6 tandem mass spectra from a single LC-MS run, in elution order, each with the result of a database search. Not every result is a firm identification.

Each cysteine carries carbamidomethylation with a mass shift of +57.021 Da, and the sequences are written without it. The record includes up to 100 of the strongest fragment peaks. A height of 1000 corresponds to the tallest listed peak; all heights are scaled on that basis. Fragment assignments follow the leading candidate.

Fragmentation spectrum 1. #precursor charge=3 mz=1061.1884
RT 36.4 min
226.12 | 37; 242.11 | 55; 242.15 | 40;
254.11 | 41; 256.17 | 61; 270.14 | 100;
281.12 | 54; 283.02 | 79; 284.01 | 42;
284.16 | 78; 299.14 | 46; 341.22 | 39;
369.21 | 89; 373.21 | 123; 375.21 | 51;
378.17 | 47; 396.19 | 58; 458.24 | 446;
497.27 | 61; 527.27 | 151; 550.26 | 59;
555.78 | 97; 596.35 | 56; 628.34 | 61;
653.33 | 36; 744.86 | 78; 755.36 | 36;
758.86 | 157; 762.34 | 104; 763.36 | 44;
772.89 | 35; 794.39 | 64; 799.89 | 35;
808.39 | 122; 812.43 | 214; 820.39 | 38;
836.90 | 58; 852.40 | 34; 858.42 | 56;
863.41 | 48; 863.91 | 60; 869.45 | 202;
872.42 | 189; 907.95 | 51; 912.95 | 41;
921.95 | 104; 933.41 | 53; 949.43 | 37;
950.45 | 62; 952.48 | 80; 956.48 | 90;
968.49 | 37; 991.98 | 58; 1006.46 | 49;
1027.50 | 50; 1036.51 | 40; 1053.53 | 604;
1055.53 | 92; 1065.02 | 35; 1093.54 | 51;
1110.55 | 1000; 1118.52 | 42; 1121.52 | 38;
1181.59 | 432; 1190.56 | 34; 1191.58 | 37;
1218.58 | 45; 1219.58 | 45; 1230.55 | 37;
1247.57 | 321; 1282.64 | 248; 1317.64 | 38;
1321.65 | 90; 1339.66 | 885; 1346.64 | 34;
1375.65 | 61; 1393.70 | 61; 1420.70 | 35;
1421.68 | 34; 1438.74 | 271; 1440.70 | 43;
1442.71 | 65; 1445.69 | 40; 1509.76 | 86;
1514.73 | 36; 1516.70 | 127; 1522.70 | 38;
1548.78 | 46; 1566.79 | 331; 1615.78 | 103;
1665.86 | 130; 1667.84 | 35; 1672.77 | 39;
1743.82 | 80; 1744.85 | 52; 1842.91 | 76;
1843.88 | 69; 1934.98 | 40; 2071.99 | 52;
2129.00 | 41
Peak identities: nothing assigned
ID: unknown
Observed mass: 3180.543 Da

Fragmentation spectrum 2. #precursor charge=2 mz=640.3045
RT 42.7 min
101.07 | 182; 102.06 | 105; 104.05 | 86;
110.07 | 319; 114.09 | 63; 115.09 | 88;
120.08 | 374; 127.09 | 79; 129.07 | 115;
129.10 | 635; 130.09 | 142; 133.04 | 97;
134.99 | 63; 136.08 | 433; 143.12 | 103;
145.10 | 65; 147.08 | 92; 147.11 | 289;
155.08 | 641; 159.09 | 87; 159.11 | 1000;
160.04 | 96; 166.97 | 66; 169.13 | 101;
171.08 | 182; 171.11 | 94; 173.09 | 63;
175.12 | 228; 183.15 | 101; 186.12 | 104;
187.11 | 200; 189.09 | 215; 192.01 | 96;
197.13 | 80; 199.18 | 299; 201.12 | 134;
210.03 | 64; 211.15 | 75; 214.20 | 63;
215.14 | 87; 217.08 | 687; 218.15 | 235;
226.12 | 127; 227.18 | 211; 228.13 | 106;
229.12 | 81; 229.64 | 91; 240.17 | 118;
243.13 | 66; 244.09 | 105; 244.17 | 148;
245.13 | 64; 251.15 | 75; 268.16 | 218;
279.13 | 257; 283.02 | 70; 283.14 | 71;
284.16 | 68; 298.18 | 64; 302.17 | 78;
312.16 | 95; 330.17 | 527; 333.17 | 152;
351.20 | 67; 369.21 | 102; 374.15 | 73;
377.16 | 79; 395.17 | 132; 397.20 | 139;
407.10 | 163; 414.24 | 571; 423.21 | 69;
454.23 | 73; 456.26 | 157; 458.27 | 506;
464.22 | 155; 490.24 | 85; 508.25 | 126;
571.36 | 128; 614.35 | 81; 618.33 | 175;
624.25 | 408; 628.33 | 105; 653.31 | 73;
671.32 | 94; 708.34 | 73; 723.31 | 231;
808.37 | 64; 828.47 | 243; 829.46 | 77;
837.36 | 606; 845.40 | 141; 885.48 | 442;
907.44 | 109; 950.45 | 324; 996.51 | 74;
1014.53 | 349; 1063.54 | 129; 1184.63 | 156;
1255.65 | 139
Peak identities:
| m/z | ion |
|---|---|
| 147.11 | y1 |
| 218.15 | y2 |
| 333.17 | y3 |
| 464.22 | y4 |
| 624.25 | y5 |
| 723.31 | y6 |
| 837.36 | y7 |
| 950.45 | y8 |
| 1063.54 | y9 |
| 217.08 | b2 |
| 330.17 | b3 |
| 129.10 | y1-H2O |
| 130.09 | y1-NH3 |
| 201.12 | y2-NH3 |
| 312.16 | b3-H2O |
| 189.09 | a2 |
| 302.17 | a3 |
| 407.10 | int CMD |
| 104.05 | imm. M |
| 133.04 | imm. C(cam) |
ID: TDLLNVCMDAK (99%)
Monoisotopic mass: 1278.5948 Da; Organism: Homo sapiens; Observed mass: 1278.594 Da

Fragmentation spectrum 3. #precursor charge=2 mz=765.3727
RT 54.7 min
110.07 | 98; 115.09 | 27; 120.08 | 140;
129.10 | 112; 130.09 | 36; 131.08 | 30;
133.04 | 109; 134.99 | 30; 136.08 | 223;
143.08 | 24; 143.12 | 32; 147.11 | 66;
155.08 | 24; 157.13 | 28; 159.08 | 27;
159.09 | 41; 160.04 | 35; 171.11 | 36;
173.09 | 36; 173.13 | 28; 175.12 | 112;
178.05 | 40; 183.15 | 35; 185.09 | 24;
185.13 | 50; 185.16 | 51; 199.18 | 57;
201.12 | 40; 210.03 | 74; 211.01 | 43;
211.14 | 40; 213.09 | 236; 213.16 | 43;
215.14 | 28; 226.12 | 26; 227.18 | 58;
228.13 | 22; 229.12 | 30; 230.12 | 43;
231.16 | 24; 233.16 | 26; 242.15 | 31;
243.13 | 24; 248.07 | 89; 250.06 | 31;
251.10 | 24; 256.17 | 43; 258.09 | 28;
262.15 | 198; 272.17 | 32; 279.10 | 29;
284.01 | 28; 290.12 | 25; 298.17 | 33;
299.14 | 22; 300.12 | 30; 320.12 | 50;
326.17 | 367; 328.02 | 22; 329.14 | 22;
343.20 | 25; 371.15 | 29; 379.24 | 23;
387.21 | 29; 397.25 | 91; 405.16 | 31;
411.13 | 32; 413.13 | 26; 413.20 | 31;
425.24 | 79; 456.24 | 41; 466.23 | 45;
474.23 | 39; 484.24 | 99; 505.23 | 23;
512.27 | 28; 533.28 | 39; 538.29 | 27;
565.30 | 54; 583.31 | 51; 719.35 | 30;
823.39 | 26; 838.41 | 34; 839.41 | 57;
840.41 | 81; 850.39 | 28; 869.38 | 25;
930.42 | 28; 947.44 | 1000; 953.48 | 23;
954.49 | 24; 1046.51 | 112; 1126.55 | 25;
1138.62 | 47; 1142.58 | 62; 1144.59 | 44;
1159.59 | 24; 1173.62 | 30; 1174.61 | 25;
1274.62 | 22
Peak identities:
| m/z | ion |
|---|---|
| 175.12 | y1 |
| 533.28 | y4 |
| 719.35 | y6 |
| 850.39 | y7 |
| 947.44 | y8 |
| 474.23 | y8++ |
| 1046.51 | y9 |
| 1159.59 | y10 |
| 1274.62 | y11 |
| 159.08 | b2 |
| 371.15 | b4 |
| 484.24 | b5 |
| 583.31 | b6 |
| 930.42 | y8-NH3 |
| 466.23 | b5-H2O |
| 565.30 | b6-H2O |
| 131.08 | a2 |
| 228.13 | a3 |
| 456.24 | a5 |
| 300.12 | int SPD |
| 326.17 | int PDL |
| 413.20 | int SPDL |
| 425.24 | int PDLV |
| 159.09 | imm. W |
ID: ASPDLVPMGEWTAR (99%)
Monoisotopic mass: 1528.7344 Da; Organism: Homo sapiens; Observed mass: 1528.731 Da

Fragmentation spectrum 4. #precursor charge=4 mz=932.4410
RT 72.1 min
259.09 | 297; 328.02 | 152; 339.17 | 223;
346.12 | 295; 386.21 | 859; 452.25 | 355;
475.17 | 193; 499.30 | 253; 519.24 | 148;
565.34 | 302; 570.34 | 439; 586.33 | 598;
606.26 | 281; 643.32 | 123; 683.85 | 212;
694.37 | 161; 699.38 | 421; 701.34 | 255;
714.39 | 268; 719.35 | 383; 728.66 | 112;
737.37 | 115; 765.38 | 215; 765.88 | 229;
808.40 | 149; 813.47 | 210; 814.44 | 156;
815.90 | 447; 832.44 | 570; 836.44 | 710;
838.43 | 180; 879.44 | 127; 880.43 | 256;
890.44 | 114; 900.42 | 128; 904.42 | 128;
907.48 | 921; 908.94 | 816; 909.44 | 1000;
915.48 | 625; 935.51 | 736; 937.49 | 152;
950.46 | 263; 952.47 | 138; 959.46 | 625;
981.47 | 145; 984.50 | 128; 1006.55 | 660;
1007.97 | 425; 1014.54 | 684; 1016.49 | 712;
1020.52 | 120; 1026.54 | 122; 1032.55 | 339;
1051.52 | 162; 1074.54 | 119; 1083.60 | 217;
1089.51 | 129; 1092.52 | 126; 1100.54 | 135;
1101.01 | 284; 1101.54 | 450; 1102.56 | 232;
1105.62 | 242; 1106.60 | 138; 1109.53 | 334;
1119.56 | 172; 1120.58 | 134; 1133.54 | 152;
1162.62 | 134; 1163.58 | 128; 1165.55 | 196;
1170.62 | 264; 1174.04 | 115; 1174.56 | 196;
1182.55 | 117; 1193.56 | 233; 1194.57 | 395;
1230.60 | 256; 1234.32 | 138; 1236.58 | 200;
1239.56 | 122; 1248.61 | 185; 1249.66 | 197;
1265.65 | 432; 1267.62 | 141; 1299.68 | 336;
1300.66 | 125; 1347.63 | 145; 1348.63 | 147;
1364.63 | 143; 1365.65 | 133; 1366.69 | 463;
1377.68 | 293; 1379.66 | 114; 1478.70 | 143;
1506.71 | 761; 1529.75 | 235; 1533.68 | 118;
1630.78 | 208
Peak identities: nothing assigned
ID: unassigned
Observed mass: 3725.735 Da

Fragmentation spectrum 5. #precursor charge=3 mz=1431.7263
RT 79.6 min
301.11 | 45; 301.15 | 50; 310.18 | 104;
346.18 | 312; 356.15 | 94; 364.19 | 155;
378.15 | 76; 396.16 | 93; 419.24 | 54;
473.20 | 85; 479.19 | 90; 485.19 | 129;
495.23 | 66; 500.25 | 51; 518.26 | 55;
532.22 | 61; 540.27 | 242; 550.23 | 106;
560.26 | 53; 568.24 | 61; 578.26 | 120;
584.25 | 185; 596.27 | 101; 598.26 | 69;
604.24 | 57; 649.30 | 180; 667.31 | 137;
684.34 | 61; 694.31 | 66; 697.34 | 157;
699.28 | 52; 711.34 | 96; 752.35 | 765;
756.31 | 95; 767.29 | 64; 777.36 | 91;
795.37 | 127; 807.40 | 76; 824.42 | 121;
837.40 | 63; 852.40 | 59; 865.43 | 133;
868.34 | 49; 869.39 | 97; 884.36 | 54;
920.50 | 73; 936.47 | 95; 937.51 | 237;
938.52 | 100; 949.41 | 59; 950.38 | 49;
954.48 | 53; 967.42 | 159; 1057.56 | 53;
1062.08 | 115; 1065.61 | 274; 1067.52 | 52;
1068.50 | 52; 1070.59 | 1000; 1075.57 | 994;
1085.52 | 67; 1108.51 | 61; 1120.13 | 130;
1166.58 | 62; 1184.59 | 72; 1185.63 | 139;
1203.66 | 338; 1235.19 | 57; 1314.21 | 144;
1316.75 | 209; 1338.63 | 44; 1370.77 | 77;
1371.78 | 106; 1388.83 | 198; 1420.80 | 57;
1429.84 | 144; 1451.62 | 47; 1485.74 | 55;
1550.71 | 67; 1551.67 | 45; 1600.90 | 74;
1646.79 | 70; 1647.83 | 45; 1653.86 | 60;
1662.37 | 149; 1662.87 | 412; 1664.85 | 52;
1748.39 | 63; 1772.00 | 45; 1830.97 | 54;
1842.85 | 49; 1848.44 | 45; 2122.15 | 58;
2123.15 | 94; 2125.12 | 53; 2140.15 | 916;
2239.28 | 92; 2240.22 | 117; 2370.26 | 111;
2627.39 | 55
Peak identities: nothing assigned
ID: none found
Observed mass: 4292.157 Da

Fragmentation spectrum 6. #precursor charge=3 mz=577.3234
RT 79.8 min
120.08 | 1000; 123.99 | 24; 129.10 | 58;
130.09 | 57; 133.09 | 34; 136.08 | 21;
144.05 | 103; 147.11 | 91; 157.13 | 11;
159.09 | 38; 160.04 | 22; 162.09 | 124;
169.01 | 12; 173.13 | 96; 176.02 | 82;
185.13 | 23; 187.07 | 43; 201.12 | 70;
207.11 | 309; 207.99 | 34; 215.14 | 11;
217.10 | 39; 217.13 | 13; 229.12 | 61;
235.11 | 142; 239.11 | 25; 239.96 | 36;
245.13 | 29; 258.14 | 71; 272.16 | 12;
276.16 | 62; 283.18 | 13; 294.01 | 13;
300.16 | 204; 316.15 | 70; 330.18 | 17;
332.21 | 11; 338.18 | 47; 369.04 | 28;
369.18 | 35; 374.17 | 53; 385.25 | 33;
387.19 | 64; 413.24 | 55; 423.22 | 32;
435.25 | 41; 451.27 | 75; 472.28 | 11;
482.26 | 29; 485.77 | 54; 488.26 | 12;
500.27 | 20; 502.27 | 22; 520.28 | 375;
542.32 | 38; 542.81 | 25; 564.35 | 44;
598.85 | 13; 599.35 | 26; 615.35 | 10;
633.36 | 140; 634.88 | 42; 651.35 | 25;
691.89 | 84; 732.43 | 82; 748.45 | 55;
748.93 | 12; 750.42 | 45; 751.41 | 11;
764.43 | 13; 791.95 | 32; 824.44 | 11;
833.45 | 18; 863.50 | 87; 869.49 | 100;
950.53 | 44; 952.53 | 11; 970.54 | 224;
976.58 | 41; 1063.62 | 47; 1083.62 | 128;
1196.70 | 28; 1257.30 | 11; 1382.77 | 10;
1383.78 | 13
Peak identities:
| m/z | ion |
|---|---|
| 147.11 | y1 |
| 276.16 | y2 |
| 423.22 | y3 |
| 520.28 | y4 |
| 633.36 | y5 |
| 732.43 | y6 |
| 869.49 | y7 |
| 435.25 | y7++ |
| 970.54 | y8 |
| 485.77 | y8++ |
| 1083.62 | y9 |
| 542.32 | y9++ |
| 1196.70 | y10 |
| 598.85 | y10++ |
| 1382.77 | y12 |
| 691.89 | y12++ |
| 791.95 | y14++ |
| 235.11 | b2 |
| 129.10 | y1-H2O |
| 130.09 | y1-NH3 |
| 258.14 | y2-H2O |
| 502.27 | y4-H2O |
| 615.35 | y5-H2O |
| 952.53 | y8-H2O |
| 217.10 | b2-H2O |
| 330.18 | b3-H2O |
| 207.11 | a2 |
| 157.13 | int AL-CO |
| 173.13 | int SL-CO |
| 185.13 | int AL |
| 187.07 | int DA |
| 201.12 | int SL |
| 215.14 | int IT |
| 217.13 | int PF-CO |
| 229.12 | int LD |
| 239.11 | int TH |
| 245.13 | int PF |
| 300.16 | int LDA |
| 316.15 | int SLD |
| 338.18 | int THV |
| 374.17 | int PFE |
| 387.19 | int SLDA |
| 413.24 | int LDAL |
| 451.27 | int ITHV |
| 120.08 | imm. F |
| 1383.78 | y12 M+1 |
ID: FSLDALITHVLPFEK (99%)
Monoisotopic mass: 1728.9451 Da; Observed mass: 1728.948 Da

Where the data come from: The sample was prepared from Homo sapiens. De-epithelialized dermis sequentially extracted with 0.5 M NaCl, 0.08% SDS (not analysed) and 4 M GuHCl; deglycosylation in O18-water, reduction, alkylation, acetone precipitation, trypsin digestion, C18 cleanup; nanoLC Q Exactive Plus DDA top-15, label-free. The sample: material: dermis (de-epithelialized skin); extract: 0.5 M sodium chloride (loosely bound ECM fraction). The protein sample was treated with trypsin for digestion.